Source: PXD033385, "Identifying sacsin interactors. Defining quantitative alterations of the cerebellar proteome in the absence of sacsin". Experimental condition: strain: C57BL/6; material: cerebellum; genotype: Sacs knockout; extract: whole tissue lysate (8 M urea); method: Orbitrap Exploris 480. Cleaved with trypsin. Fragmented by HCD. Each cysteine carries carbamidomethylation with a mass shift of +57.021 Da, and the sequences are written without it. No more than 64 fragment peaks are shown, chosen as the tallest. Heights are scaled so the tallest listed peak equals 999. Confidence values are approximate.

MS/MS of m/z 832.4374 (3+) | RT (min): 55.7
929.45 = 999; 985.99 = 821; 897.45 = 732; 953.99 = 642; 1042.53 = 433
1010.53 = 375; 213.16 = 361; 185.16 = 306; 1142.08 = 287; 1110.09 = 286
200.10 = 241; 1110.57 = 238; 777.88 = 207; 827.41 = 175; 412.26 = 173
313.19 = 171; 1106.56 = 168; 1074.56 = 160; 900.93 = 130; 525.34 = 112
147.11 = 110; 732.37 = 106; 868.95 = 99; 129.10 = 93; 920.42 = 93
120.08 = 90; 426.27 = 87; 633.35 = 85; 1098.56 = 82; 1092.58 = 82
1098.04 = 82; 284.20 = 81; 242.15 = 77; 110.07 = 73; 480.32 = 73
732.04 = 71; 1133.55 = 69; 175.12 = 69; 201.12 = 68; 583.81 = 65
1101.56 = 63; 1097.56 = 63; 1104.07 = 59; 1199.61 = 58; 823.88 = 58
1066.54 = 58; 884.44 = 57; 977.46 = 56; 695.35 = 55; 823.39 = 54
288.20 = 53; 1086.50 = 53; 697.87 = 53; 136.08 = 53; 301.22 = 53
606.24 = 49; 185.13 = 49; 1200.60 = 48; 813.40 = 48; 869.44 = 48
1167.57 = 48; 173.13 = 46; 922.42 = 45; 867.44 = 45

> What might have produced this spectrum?
1. VLAQLLGM[Oxidation]VCEVRPQVHPNYR, probability 99%

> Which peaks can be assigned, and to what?
110.07 [imm(H)]; 136.08 [imm(Y)]; 175.12 [y1]; 185.13 [LA internal]; 185.16 [a2]; 200.10 [AQ internal]; 213.16 [b2]; 242.15 [QL internal]; 284.20 [b3]; 313.19 [LAQ internal]; 412.26 [b4]; 426.27 [LAQL internal]; 525.34 [b5]; 583.81 [y9++]; 633.35 [y10++]; 697.87 [y11++]; 777.88 [y12++]; 827.41 [y13++]; 897.45 [y15-CH4SO++]; 900.93 [y14++]; 929.45 [y15++]; 953.99 [y16-CH4SO++]; 985.99 [y16++]; 1010.53 [y8]; 1042.53 [y17++]; 1074.56 [y18-CH4SO++]; 1097.56 [y18-H2O++]; 1098.04 [y18-NH3++]; 1106.56 [y18++]; 1110.09 [y19-CH4SO++]; 1142.08 [y19++]

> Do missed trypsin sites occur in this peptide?
No missed sites.

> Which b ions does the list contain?
b2, b3, b4 and b5.

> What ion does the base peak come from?
The ion at m/z 929.45 is y15++, corresponding to the last 15 residues (GMVCEVRPQVHPNYR), charge 2+.

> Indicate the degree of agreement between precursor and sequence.
Theoretical m/z = 832.4385, thus error = -1.3 ppm.